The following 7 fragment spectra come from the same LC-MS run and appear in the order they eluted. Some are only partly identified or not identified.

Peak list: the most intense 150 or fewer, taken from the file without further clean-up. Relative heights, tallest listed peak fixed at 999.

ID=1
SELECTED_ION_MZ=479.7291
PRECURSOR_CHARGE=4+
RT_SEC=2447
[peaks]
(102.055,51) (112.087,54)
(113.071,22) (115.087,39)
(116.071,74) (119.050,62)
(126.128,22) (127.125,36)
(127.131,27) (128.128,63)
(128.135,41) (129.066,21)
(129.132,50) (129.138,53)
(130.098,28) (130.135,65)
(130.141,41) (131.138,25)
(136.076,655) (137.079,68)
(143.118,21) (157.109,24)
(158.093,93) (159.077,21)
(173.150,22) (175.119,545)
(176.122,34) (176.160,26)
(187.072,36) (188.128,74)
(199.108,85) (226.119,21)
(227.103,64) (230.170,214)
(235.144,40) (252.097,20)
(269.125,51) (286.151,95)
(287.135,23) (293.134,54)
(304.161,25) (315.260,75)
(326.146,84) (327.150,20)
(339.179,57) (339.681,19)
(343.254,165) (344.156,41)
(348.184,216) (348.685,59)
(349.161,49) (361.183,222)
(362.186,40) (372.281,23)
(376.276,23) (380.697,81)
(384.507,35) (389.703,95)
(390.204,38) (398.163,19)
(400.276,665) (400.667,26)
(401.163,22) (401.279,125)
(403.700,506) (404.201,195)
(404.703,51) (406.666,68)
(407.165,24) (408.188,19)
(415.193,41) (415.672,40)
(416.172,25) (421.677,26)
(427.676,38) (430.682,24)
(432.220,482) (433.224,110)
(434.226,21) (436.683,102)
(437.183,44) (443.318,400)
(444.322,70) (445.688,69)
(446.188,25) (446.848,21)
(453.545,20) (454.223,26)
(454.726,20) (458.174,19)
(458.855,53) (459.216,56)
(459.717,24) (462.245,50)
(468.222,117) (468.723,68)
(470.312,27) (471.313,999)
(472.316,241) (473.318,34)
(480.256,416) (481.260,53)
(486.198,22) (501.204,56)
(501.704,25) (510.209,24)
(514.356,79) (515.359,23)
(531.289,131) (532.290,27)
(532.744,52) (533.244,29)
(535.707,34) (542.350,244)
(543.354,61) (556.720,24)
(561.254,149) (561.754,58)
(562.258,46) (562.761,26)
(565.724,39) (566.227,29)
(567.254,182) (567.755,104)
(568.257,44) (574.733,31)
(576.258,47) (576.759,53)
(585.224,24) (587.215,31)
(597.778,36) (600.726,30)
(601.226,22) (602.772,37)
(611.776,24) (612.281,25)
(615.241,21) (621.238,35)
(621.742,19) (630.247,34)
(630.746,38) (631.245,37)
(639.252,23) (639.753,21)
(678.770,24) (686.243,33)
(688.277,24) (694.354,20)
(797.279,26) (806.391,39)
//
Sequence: no confident match

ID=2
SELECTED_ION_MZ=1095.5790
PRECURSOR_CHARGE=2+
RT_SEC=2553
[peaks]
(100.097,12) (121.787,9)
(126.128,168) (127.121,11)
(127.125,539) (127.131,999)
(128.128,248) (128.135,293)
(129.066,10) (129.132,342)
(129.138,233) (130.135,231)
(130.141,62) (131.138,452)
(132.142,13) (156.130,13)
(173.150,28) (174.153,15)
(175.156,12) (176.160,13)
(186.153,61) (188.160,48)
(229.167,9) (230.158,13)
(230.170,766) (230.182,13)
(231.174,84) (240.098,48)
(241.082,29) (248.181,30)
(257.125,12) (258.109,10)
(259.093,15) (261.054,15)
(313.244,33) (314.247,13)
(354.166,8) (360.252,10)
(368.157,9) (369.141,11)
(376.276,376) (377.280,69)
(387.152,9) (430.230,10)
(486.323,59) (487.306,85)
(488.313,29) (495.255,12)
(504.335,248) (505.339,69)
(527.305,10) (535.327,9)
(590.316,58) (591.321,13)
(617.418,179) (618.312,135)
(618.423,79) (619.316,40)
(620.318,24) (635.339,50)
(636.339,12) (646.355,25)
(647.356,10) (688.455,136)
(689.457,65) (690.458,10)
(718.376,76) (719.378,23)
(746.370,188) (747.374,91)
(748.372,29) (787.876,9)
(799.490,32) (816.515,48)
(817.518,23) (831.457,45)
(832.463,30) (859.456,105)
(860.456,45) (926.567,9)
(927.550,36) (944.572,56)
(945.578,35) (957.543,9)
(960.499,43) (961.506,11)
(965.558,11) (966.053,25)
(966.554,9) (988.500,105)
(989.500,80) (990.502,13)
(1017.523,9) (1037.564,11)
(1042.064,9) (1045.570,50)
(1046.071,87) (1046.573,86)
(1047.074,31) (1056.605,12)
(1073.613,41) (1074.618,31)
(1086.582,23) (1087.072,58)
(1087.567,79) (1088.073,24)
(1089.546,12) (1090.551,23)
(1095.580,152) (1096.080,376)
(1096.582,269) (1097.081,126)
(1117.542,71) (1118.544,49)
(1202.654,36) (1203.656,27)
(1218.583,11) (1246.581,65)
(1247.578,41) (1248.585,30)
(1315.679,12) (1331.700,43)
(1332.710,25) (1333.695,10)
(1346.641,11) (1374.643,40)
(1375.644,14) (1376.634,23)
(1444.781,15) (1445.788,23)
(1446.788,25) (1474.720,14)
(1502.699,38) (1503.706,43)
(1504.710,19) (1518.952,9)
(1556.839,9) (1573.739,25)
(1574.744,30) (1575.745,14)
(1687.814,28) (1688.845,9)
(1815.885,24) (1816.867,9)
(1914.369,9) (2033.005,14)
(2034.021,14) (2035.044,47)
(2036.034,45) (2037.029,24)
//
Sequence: [+229.1629]-C[+57.0215]K[+100.0160]QLEEEQQALQK[+229.1629], fairly high
Calculated mass: 2189.1404 Da
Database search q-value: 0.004
Assignments:
mz,ion
376.276,y1
504.335,y2
617.418,y3
688.455,y4
816.515,y5
944.572,y6
1073.613,y7
1202.654,y8
1331.700,y9
1444.781,y10
618.312,b2
746.370,b3
859.456,b4
988.500,b5
1117.542,b6
1246.581,b7
1374.643,b8
1502.699,b9
1573.739,b10
486.323,y2-H2O
487.306,y2-NH3
799.490,y5-NH3
927.550,y6-NH3
590.316,a2
718.376,a3
831.457,a4
960.499,a5
1089.546,a6
1218.583,a7
1346.641,a8
1086.582,p-H2O(2+)
1087.072,p-NH3(2+)
1095.580,p(2+)
240.098,int EQ-H2O
241.082,int EE-H2O
257.125,int QQ
258.109,int EQ
259.093,int EE
369.141,int EEQ-H2O
387.152,int EEQ
230.170,cleaved tag
126.128,reporter ion
127.121,reporter ion
127.125,reporter ion
127.131,reporter ion
128.128,reporter ion
128.135,reporter ion
129.132,reporter ion
129.138,reporter ion
130.135,reporter ion
130.141,reporter ion
131.138,reporter ion
132.142,reporter ion 13C
231.174,cleaved tag 13C
377.280,y1 13C
488.313,y2-NH3 13C
505.339,y2 13C
591.321,a2 13C
618.423,y3 13C
619.316,b2 13C
620.318,b2 13C2
689.457,y4 13C
690.458,y4 13C2
719.378,a3 13C
747.374,b3 13C
748.372,b3 13C2
817.518,y5 13C
832.463,a4 13C
860.456,b4 13C
945.578,y6 13C
961.506,a5 13C
989.500,b5 13C
990.502,b5 13C2
1074.618,y7 13C
1087.567,p-NH3(2+) 13C
1088.073,p-NH3(2+) 13C2
1096.080,p(2+) 13C
1096.582,p(2+) 13C2
1097.081,p(2+) 13C3
1118.544,b6 13C
1203.656,y8 13C
1247.578,b7 13C
1248.585,b7 13C2
1332.710,y9 13C
1375.644,b8 13C
1445.788,y10 13C
1446.788,y10 13C2
1503.706,b9 13C
1504.710,b9 13C2
1574.744,b10 13C
1575.745,b10 13C2

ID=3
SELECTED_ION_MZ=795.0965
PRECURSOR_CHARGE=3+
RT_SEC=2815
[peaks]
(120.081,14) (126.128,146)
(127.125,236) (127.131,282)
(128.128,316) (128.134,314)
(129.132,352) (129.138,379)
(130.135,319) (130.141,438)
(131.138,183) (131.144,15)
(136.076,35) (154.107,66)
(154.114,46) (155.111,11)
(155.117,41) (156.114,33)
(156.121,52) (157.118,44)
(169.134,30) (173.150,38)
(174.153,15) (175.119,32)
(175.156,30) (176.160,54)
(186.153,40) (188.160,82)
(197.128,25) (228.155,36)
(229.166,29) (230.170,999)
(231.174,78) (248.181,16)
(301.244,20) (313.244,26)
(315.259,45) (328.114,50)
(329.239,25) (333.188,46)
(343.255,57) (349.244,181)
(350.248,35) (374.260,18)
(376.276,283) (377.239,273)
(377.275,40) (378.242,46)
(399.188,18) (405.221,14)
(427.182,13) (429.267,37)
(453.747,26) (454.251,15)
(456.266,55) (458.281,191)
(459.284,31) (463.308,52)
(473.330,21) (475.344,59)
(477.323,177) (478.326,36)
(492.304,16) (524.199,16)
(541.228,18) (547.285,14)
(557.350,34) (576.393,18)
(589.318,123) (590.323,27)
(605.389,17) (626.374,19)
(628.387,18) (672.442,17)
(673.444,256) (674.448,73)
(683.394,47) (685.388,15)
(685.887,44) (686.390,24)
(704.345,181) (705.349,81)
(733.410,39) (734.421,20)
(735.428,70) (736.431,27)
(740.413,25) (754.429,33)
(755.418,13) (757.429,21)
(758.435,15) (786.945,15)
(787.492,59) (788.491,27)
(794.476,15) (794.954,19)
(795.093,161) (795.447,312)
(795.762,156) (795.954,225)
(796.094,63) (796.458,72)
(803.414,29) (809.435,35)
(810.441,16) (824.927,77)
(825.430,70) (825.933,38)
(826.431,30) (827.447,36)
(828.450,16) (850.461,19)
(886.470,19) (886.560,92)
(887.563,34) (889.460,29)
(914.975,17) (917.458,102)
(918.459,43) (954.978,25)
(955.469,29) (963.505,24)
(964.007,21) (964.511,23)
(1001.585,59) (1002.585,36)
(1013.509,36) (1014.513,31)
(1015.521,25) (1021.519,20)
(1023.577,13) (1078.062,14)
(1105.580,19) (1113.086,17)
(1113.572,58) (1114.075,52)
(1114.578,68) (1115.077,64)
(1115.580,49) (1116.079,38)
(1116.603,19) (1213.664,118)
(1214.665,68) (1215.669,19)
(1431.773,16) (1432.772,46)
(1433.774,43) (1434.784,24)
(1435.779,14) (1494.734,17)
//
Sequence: [+229.1629]-IDVAEEEK[+229.1629]YD[-18.0106]M[+15.9949]EVK[+229.1629], low; alternatively [+229.1629]-IDVAEEEK[+229.1629]YDM[+15.9949]E[-18.0106]VK[+229.1629], very low; alternatively [+229.1629]-IDVAEEE[-18.0106]K[+229.1629]YDM[+15.9949]EVK[+229.1629], very low
The fragments leave the site open.
Assignments for the leading candidate:
mz,ion
376.276,y1
475.344,y2
963.505,y12(2+)
343.255,b1
458.281,b2
557.350,b3
628.387,b4
757.429,b5
886.470,b6
954.978,b12(2+)
733.410,y4-H2O
315.259,a1
795.093,p(3+)
136.076,immonium Y
230.170,cleaved tag
126.128,reporter ion
127.125,reporter ion
127.131,reporter ion
128.128,reporter ion
128.134,reporter ion
129.132,reporter ion
129.138,reporter ion
130.135,reporter ion
130.141,reporter ion
131.138,reporter ion
131.144,reporter ion
231.174,cleaved tag 13C
377.275,y1 13C
459.284,b2 13C
734.421,y4-H2O 13C
758.435,b5 13C
964.007,y12(2+) 13C
964.511,y12(2+) 13C2

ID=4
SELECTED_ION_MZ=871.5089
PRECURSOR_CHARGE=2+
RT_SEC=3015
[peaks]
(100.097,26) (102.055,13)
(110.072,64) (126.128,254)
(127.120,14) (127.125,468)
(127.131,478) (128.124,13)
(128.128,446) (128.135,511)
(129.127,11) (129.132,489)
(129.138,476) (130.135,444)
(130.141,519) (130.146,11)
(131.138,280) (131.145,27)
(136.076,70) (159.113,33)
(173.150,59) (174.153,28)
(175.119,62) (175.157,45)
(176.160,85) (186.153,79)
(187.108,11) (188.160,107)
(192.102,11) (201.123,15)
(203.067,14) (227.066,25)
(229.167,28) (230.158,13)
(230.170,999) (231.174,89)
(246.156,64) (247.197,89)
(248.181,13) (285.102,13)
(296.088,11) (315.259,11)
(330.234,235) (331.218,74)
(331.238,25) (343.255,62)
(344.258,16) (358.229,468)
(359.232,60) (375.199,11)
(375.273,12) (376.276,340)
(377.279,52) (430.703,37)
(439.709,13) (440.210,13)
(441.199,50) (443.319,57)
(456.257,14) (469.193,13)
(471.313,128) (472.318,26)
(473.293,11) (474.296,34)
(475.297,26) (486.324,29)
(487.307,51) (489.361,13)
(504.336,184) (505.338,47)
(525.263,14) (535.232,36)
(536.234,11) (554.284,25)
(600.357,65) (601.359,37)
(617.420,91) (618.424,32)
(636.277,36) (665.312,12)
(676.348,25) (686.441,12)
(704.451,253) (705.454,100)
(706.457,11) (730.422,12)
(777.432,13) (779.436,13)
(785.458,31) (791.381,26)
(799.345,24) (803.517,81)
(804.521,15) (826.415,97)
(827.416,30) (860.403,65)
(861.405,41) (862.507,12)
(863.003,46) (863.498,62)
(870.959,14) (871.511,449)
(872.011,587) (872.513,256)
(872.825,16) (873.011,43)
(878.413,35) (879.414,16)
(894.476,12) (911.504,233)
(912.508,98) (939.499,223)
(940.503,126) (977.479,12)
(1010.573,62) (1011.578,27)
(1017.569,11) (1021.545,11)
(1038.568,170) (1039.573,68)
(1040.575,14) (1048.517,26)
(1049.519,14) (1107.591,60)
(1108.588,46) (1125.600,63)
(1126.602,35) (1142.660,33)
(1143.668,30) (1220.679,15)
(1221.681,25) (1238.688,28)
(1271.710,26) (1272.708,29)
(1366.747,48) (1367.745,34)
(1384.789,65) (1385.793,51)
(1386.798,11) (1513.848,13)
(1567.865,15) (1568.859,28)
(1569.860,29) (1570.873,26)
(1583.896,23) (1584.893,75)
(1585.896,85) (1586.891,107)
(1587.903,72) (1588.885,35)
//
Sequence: [+229.1629]-QLED[-18.0106]ELVSLQK[+229.1629], medium; alternatively [+229.1629]-QLEDE[-18.0106]LVSLQK[+229.1629], very low
The fragments leave the site open.
Assignments for the leading candidate:
mz,ion
376.276,y1
504.336,y2
617.420,y3
704.451,y4
803.517,y5
1142.660,y8
1271.710,y9
1384.789,y10
358.229,b1
471.313,b2
600.357,b3
826.415,b5
939.499,b6
1038.568,b7
1125.600,b8
1238.688,b9
1366.747,b10
486.324,y2-H2O
487.307,y2-NH3
686.441,y4-H2O
1021.545,b7-NH3
1107.591,b8-H2O
1220.679,b9-H2O
330.234,a1
443.319,a2
911.504,a6
1010.573,a7
862.507,p-H2O(2+)
863.003,p-NH3(2+)
871.511,p(2+)
159.113,int VS-CO
187.108,int VS
201.123,int SL
227.066,int ED[-18.0106]
469.193,int LED[-18.0106]E
102.055,immonium E
230.170,cleaved tag
126.128,reporter ion
127.120,reporter ion
127.125,reporter ion
127.131,reporter ion
128.124,reporter ion
128.128,reporter ion
128.135,reporter ion
129.127,reporter ion
129.132,reporter ion
129.138,reporter ion
130.135,reporter ion
130.141,reporter ion
130.146,reporter ion
131.138,reporter ion
131.145,reporter ion
231.174,cleaved tag 13C
331.238,a1 13C
359.232,b1 13C
377.279,y1 13C
472.318,b2 13C
505.338,y2 13C
601.359,b3 13C
618.424,y3 13C
705.454,y4 13C
706.457,y4 13C2
804.521,y5 13C
827.416,b5 13C
863.498,p-NH3(2+) 13C
872.011,p(2+) 13C
872.513,p(2+) 13C2
873.011,p(2+) 13C3
912.508,a6 13C
940.503,b6 13C
1011.578,a7 13C
1039.573,b7 13C
1040.575,b7 13C2
1108.588,b8-H2O 13C
1126.602,b8 13C
1143.668,y8 13C
1272.708,y9 13C
1367.745,b10 13C
1385.793,y10 13C
1386.798,y10 13C2

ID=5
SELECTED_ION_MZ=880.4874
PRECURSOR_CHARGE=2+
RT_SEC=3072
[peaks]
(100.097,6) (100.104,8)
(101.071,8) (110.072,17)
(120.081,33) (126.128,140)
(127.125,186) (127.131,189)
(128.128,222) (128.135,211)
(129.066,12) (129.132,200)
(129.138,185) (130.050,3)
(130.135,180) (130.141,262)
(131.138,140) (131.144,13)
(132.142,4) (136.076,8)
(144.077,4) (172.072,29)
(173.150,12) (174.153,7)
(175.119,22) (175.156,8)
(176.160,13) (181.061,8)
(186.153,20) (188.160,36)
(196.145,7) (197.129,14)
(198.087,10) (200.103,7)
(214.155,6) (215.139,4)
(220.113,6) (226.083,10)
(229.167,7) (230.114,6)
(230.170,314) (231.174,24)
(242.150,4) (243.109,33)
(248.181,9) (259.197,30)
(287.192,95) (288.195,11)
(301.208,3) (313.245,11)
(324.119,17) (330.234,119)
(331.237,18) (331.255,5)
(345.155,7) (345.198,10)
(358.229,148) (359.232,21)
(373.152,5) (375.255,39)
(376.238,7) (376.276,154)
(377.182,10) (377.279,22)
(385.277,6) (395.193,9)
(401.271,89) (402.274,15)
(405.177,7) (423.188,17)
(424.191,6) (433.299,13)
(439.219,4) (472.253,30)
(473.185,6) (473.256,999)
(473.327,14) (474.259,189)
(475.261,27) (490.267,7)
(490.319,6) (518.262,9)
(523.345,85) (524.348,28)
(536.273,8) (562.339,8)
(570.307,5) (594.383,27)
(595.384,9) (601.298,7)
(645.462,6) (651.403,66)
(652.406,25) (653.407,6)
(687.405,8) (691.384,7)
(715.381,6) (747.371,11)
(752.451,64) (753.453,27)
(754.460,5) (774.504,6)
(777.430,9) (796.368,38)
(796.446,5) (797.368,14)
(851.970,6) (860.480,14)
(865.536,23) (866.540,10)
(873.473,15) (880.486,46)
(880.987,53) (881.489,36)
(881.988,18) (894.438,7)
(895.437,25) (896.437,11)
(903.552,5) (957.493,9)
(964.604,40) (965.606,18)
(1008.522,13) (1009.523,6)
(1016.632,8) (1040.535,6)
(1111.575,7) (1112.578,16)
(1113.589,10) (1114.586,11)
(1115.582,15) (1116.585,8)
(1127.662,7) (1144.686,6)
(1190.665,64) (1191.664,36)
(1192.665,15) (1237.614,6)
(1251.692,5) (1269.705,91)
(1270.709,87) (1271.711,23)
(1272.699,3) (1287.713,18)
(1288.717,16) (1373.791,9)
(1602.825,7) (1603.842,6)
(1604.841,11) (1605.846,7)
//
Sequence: [+229.1629]-GADPED[-18.0106]VITGAFK[+229.1629], medium; alternatively [+229.1629]-GADPE[-18.0106]DVITGAFK[+229.1629], very low
The fragments leave the site open.
Assignments for the leading candidate:
mz,ion
376.276,y1
523.345,y2
594.383,y3
651.403,y4
752.451,y5
865.536,y6
964.604,y7
1190.665,y9
1287.713,y10
287.192,b1
358.229,b2
473.256,b3
570.307,b4
796.368,b6
895.437,b7
1008.522,b8
1269.705,y10-H2O
259.197,a1
330.234,a2
880.486,p(2+)
101.071,int GA-CO
129.066,int GA
197.129,int IT-H2O
215.139,int IT
230.114,int TGA
324.119,int PED[-18.0106]
377.182,int TGAF
423.188,int PED[-18.0106]V
439.219,int ED[-18.0106]VI
536.273,int PED[-18.0106]VI
120.081,immonium F
230.170,cleaved tag
126.128,reporter ion
127.125,reporter ion
127.131,reporter ion
128.128,reporter ion
128.135,reporter ion
129.132,reporter ion
129.138,reporter ion
130.135,reporter ion
130.141,reporter ion
131.138,reporter ion
131.144,reporter ion
132.142,reporter ion 13C
231.174,cleaved tag 13C
288.195,b1 13C
331.237,a2 13C
359.232,b2 13C
377.279,y1 13C
424.191,int PED[-18.0106]V 13C
474.259,b3 13C
475.261,b3 13C2
524.348,y2 13C
595.384,y3 13C
652.406,y4 13C
653.407,y4 13C2
753.453,y5 13C
754.460,y5 13C2
797.368,b6 13C
866.540,y6 13C
880.987,p(2+) 13C
881.489,p(2+) 13C2
881.988,p(2+) 13C3
896.437,b7 13C
965.606,y7 13C
1009.523,b8 13C
1191.664,y9 13C
1192.665,y9 13C2
1270.709,y10-H2O 13C
1271.711,y10-H2O 13C2
1288.717,y10 13C

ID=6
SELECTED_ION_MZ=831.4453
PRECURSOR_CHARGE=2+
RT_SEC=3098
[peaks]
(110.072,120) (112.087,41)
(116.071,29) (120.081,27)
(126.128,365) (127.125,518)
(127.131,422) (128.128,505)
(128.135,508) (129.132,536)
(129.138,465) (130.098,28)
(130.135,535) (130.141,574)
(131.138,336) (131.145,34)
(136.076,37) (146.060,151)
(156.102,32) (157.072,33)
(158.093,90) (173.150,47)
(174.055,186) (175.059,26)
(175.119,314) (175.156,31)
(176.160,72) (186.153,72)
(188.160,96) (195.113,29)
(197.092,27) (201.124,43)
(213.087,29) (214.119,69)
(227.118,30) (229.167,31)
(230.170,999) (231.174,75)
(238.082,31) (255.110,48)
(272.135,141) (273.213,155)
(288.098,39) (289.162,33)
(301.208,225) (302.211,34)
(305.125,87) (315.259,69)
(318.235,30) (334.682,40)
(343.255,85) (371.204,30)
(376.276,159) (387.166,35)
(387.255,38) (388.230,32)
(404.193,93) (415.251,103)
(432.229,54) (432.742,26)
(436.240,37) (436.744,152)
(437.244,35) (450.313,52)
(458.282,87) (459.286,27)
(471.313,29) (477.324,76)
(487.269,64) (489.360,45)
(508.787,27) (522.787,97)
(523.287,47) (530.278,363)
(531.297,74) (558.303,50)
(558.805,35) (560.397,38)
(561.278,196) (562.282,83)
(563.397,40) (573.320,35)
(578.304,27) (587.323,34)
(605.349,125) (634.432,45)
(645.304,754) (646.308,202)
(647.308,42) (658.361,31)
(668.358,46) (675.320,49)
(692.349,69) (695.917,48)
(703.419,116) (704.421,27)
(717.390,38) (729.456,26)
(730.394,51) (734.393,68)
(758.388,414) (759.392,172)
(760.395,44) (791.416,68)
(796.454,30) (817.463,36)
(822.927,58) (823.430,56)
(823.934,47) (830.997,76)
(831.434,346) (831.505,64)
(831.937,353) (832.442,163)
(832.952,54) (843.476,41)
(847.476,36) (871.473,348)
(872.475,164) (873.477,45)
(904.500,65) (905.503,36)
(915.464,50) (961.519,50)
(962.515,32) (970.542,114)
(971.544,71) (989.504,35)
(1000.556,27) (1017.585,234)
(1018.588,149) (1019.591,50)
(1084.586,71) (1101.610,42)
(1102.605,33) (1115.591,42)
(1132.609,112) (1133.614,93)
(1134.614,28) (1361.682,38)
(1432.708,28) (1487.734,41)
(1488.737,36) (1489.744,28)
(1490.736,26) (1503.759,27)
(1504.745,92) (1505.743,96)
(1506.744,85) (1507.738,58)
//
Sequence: [+229.1629]-ANDDIIVNW[+3.9949]VNR, fairly high
Calculated mass: 1660.8736 Da
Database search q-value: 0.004
Assignments:
mz,ion
175.119,y1
289.162,y2
388.230,y3
578.304,y4
692.349,y5
791.416,y6
904.500,y7
1017.585,y8
1132.609,y9
1361.682,y11
301.208,b1
415.251,b2
530.278,b3
645.304,b4
758.388,b5
871.473,b6
970.542,b7
1084.586,b8
158.093,y1-NH3
272.135,y2-NH3
371.204,y3-NH3
561.278,y4-NH3
675.320,y5-NH3
1000.556,y8-NH3
1115.591,y9-NH3
273.213,a1
387.255,a2
730.394,a5
843.476,a6
822.927,p-NH3(2+)
214.119,int VN
305.125,int NW[+3.9949]
404.193,int VNW[+3.9949]
112.087,immonium R-NH3
230.170,cleaved tag
126.128,reporter ion
127.125,reporter ion
127.131,reporter ion
128.128,reporter ion
128.135,reporter ion
129.132,reporter ion
129.138,reporter ion
130.135,reporter ion
130.141,reporter ion
131.138,reporter ion
131.145,reporter ion
231.174,cleaved tag 13C
302.211,b1 13C
562.282,y4-NH3 13C
646.308,b4 13C
647.308,b4 13C2
759.392,b5 13C
760.395,b5 13C2
823.430,p-NH3(2+) 13C
823.934,p-NH3(2+) 13C2
872.475,b6 13C
873.477,b6 13C2
905.503,y7 13C
971.544,b7 13C
1018.588,y8 13C
1019.591,y8 13C2
1133.614,y9 13C
1134.614,y9 13C2

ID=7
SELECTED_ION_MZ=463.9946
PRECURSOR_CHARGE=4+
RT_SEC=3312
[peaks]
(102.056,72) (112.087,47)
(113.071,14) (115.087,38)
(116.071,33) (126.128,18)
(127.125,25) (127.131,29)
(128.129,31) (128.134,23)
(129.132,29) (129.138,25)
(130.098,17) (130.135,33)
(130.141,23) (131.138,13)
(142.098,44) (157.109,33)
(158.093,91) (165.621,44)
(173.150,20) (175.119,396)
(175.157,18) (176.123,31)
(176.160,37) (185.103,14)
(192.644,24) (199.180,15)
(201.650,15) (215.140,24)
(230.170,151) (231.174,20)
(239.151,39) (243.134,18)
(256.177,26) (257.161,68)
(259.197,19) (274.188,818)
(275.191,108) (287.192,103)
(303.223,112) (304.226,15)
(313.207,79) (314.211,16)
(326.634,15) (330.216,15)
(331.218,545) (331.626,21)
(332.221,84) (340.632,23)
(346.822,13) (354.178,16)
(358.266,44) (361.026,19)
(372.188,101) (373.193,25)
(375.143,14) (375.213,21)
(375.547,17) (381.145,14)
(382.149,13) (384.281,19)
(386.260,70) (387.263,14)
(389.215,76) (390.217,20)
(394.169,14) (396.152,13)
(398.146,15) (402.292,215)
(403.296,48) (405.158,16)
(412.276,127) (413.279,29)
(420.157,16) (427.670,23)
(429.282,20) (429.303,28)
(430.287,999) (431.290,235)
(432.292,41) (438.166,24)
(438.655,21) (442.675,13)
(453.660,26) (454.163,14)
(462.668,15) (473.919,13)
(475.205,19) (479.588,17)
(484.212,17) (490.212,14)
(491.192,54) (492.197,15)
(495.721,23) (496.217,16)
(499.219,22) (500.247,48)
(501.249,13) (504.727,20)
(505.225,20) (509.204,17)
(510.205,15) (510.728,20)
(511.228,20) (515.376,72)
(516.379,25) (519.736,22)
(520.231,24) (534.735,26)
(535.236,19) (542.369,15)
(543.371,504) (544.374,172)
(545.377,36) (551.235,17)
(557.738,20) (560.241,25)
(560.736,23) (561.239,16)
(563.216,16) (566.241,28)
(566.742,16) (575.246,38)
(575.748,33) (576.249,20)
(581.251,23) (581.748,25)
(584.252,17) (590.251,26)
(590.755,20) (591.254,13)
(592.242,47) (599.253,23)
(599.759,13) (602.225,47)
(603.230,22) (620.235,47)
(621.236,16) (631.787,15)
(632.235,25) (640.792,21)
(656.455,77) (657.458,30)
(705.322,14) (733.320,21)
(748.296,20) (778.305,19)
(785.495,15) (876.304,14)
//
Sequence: [+229.1629]-TVLLEALGSPSEDVR plus a calcium ion in place of two protons (+37.947 Da), site not determined, fairly high
Assignments:
mz,ion
175.119,y1
274.188,y2
389.215,y3
442.675,y8(2+)
499.219,y9(2+)
534.735,y10(2+)
599.253,y11(2+)
331.218,b1
430.287,b2
543.371,b3
656.455,b4
785.495,b5
157.109,y1-H2O
158.093,y1-NH3
256.177,y2-H2O
257.161,y2-NH3
372.188,y3-NH3
405.158,y7-H2O(2+)
490.212,y9-H2O(2+)
590.251,y11-H2O(2+)
412.276,b2-H2O
303.223,a1
402.292,a2
515.376,a3
215.140,int LE-CO
243.134,int LE
102.056,immonium E
112.087,immonium R-NH3
230.170,cleaved tag
126.128,reporter ion
127.125,reporter ion
127.131,reporter ion
128.129,reporter ion
128.134,reporter ion
129.132,reporter ion
129.138,reporter ion
130.135,reporter ion
130.141,reporter ion
131.138,reporter ion
176.123,y1 13C
231.174,cleaved tag 13C
275.191,y2 13C
304.226,a1 13C
332.221,b1 13C
373.193,y3-NH3 13C
390.217,y3 13C
403.296,a2 13C
413.279,b2-H2O 13C
431.290,b2 13C
432.292,b2 13C2
516.379,a3 13C
535.236,y10(2+) 13C
544.374,b3 13C
545.377,b3 13C2
590.755,y11-H2O(2+) 13C
591.254,y11-H2O(2+) 13C2
599.759,y11(2+) 13C
657.458,b4 13C

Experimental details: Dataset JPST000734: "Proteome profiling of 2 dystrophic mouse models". Organism(s): Mus musculus. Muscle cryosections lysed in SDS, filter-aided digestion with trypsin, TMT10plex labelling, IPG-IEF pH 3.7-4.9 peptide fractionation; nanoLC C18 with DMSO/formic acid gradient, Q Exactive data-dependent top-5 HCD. The sample: strain: C57BL/6 background; material: tibialis anterior muscle; health: mixed: healthy and Duchenne muscular dystrophy models; time: 16 weeks of age; multiplexed genotypes: wild type, mdx, mdx52 (3 mice each); fraction: IEF fraction 26. The sample was digested using trypsin. Recorded with HCD fragmentation (instrument: Q Exactive).